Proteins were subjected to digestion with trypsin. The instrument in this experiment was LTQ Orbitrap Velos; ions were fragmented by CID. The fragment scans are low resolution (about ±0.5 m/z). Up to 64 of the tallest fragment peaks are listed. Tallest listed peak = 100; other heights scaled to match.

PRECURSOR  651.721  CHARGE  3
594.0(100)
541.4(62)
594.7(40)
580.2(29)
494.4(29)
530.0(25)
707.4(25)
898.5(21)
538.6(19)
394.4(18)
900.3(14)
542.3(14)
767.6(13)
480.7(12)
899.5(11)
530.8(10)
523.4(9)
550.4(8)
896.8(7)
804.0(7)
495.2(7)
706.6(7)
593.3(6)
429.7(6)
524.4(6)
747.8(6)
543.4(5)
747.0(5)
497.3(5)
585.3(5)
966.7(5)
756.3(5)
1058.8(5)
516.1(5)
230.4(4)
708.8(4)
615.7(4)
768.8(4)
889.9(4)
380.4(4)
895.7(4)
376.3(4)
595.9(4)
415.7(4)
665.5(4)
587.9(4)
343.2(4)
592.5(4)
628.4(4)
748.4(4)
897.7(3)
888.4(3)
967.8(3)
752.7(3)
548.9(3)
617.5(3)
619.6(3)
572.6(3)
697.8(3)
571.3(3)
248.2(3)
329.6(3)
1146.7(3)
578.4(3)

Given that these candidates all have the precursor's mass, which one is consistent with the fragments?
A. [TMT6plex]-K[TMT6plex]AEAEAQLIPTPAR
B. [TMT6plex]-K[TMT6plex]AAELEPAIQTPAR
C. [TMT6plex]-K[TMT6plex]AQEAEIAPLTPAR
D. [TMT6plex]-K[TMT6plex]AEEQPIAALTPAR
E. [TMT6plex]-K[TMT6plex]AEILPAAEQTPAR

It is A, [TMT6plex]-K[TMT6plex]AEAEAQLIPTPAR.

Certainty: almost certain, 99%
Annotation: y3 +PAR at 343.2, y5 +PT at 541.4, y7 +LI at 767.6, y8 +Q at 895.7, y9 +A at 966.7, b3 2+ +[TMT6plex]-K[TMT6plex]AE at 394.4, b5 2+ +AE at 494.4, b6 +A at 1058.8, b6 2+ at 530.0, b7 2+ +Q at 594.0, b9 2+ +LI at 707.4, y5-H2O at 523.4, y5 iso1 at 542.3, y9 iso1 at 967.8